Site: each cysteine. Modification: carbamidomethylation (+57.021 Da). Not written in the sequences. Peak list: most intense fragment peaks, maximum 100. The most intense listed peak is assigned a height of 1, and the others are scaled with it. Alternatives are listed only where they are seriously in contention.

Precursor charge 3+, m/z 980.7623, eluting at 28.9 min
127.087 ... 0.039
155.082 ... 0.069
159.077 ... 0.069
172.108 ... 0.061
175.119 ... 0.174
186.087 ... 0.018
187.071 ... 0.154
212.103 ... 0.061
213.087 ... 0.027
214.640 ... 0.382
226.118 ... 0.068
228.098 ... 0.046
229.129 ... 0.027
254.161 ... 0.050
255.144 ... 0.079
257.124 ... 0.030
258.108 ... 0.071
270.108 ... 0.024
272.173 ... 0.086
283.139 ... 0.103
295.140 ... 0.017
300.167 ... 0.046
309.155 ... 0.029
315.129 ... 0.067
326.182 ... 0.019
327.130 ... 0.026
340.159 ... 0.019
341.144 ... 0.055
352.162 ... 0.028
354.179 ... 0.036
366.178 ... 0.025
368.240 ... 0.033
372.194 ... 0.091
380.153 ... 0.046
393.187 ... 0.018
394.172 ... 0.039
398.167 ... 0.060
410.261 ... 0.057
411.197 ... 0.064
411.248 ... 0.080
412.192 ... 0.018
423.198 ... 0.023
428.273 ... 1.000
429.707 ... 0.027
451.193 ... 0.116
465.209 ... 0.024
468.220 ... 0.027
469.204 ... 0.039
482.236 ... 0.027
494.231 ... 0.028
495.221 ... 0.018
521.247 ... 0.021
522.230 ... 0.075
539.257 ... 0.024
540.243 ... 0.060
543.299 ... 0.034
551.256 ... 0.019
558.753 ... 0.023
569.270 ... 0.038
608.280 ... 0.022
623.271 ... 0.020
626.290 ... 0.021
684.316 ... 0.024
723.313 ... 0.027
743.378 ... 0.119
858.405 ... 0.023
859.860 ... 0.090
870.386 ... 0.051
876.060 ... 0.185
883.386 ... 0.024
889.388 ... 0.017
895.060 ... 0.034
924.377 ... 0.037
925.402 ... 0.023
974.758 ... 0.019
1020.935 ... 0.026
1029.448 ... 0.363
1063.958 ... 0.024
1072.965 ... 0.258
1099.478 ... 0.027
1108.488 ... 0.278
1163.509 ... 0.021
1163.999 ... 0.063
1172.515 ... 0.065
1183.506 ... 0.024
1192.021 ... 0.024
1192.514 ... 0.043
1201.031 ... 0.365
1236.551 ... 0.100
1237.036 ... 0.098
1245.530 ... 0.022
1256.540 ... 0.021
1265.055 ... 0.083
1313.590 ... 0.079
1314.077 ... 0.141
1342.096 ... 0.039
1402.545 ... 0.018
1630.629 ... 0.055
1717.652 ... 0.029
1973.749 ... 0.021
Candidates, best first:
* DAAGPGAGQASPLEGSEAEEEEDAEDPRR, 99%
Explained intensity: 76%
Cleavages seen: 21 of 28
What each peak is: internal GP-CO (127.087), internal GP (155.082), a2 (159.077), y1 (175.119), internal GQ (186.087), b2 (187.071), internal GPG (212.103), internal DP (213.087), y3++ (214.640), internal AGP (226.118), internal PR (254.161), internal AGQ (257.124), b3 (258.108), internal AGPG (283.139), b4 (315.129), y6++ (372.194), b5-H2O (394.172), y3-H2O (410.261), internal PGAGQ (411.197), y3-NH3 (411.248), y3 (428.273), y7++ (429.707), b6-H2O (451.193), b6 (469.204), internal PGAGQA (482.236), y8++ (494.231), b7-H2O (522.230), b7 (540.243), y4 (543.299), y9++ (558.753), y10++ (623.271), y12++ (723.313), y6 (743.378), y7 (858.405), y15++ (859.860), b11 (883.386), y26+++ (895.060), y16++ (924.377), precursor-H2O+++ (974.758), y18-NH3++ (1020.935), y18++ (1029.448), y19-H2O++ (1063.958), y19++ (1072.965), y9-NH3 (1099.478), y20++ (1108.488), y21-H2O++ (1163.509), y21-NH3++ (1163.999), y21++ (1172.515), y22-H2O++ (1192.021), y22-NH3++ (1192.514), y22++ (1201.031), y23++ (1236.551), y10 (1245.530), y24-NH3++ (1256.540), y24++ (1265.055), y25++ (1313.590), y26++ (1342.096)

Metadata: Which fragmentation method? HCD. The peptides are synthetic standards.